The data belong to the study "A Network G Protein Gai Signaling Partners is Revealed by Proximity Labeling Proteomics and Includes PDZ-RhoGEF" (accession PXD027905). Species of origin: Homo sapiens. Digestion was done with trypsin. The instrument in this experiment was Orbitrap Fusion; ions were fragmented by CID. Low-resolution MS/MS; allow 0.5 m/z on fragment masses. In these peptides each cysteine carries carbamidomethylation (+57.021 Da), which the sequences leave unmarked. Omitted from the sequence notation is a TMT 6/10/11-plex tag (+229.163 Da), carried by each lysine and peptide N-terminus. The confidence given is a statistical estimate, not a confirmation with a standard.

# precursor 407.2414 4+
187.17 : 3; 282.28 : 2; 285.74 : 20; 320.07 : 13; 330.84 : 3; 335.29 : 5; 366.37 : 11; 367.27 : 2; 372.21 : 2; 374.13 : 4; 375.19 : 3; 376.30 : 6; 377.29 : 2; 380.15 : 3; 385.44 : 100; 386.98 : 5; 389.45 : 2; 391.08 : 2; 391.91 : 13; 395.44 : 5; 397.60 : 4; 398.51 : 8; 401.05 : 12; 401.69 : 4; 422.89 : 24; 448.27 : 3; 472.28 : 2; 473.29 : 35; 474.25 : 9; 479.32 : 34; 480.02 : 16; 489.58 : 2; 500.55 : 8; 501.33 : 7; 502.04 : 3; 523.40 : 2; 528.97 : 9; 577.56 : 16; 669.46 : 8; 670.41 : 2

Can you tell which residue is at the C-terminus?
R = arginine.

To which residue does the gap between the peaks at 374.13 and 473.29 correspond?
Gap 99.16: valine (V), residue mass 99.07.

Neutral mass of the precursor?
The m/z less the proton mass (1.00728), all multiplied by 4, is 1624.936 Da.

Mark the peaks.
[(523.40, "y(4)"), (366.37, "y(6)^2+"), (422.89, "y(7)^2+"), (479.32, "y(8)^2+"), (320.07, "y(8)^3+"), (528.97, "y(9)^2+"), (577.56, "y(10)^2+"), (385.44, "y(10)^3+"), (374.13, "b(2)"), (473.29, "b(3)"), (285.74, "b(4)^2+"), (669.46, "b(5)"), (391.91, "b(6)^2+"), (474.25, "b(3) 13C")]

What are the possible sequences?
GSVPVLLAHNPHR
Confidence: near certain
Also possible: none close

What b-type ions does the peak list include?
b2, b3, b4, b5 and b6.

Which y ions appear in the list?
y4, y6, y7, y8, y9 and y10.

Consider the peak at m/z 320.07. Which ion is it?
It is y(8)^3+ at m/z 320.07: the last 8 residues (LLAHNPHR), charge 3+.

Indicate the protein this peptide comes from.
Neutral alpha-glucosidase AB (GANAB, Q14697), residues 297 to 309.